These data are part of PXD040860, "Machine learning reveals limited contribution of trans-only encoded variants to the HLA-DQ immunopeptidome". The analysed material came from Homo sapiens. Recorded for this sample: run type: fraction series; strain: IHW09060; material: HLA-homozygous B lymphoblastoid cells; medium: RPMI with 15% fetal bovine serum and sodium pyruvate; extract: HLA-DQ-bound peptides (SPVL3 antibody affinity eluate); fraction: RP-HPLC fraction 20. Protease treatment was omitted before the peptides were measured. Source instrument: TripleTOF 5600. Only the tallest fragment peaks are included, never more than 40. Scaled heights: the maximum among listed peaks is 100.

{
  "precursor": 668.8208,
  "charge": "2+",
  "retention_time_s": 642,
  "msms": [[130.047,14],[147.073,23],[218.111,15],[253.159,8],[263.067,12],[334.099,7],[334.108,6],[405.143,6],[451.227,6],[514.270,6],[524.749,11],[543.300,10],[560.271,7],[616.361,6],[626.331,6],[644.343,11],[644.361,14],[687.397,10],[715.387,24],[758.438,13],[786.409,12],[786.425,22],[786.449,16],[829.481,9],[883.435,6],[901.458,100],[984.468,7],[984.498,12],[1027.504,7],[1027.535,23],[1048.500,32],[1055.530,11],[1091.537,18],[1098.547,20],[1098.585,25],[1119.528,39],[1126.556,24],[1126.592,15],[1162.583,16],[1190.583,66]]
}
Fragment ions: b8 (901.458) | b11 (1190.583) | b10 (1119.528) | b9 (1048.500) | b6 (715.387) | b11-CH4SO (1126.556) | y1 (147.073) | b7 (786.425) | a10 (1091.537) | y2 (218.111) | y1-NH3 (130.047) | a7 (758.438) | internal-DM(+15.99) (263.067) | b9-CH4SO (984.498) | b9²⁺ (524.749) | b10-CH4SO (1055.530) | b5 (644.343) | a6 (687.397) | b4 (543.300) | b2-NH3 (253.159) | b10²⁺ (560.271) | b8²⁺ (451.227) | b5-H2O (626.331) | internal-ADM(+15.99) (334.108) | internal-AADM(+15.99) (405.143) | b8-H2O (883.435) | a5 (616.361)
Candidate: LRSWTAADM(+15.99)AAQ
Confidence: very high, 99%
Mods: oxidation on M9 | Formula: C56H89N17O19S | Calculated mass: 1335.6241 Da | Explained intensity: 74% | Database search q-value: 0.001 | Precursor neutral mass: 1335.627 Da | Order not fixed by the main ion series: L1-W4